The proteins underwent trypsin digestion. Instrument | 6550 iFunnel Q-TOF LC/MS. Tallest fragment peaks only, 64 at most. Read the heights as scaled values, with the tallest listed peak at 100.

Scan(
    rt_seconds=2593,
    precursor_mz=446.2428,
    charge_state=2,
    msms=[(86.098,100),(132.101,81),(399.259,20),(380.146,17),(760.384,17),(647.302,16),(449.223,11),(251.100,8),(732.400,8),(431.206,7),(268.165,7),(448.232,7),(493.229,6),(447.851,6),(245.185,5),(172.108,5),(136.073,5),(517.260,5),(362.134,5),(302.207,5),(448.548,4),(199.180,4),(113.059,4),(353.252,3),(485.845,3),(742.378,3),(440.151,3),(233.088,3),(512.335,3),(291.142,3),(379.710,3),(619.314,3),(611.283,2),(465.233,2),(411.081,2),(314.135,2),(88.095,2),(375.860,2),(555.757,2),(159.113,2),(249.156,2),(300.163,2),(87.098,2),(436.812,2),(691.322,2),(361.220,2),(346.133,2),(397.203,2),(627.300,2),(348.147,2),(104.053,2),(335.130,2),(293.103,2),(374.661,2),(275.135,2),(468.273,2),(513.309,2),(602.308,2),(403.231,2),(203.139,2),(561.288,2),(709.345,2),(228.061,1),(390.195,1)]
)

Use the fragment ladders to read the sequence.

The 2+ precursor at m/z 446.2428 corresponds to a neutral mass of 890.471 Da.

Here is the y series, read from the C-terminus and starting from water plus a proton (19.018):
y1 132.101: +113.083 = L/I
y2 245.185: +113.084 = L/I
y3 302.207: +57.022 = G
y4 399.259: +97.052 = P
The whole peptide (MH+) lies 492.22 above the last y ion, matching a gap that this step does not resolve

For the b series, read from the N-terminus and start from a proton (1.007):
b2 251.100: +250.093 = a gap consistent with C + F, or S + Y
b3 380.146: +129.046 = E
b4 493.229: +113.083 = L/I
b6 647.302: +154.073 = a gap consistent with G + P
b7 760.384: +113.082 = L/I
Step from the final b ion to the whole peptide (MH+ - H2O): 113.08 = L/I

So far the sequence reads <250.093>ELPGLL, with masses in place of the unread parts. Each L may be isoleucine.

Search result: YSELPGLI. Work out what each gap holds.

- YS: calculated 250.095, observed 250.093
Whole peptide: calculated 890.475 Da, measured 890.471.

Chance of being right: 0.99
Peaks accounted for:
Imm-L/I: 86.098
y1: 132.101
y4: 399.259
b3: 380.146
b7: 760.384
b6: 647.302
b2: 251.100
internal LPG: 268.165
b4: 493.229
y2: 245.185
Imm-Y: 136.073
b3-H2O: 362.134
y3: 302.207
b7-H2O: 742.378
b2-H2O: 233.088
a4: 465.233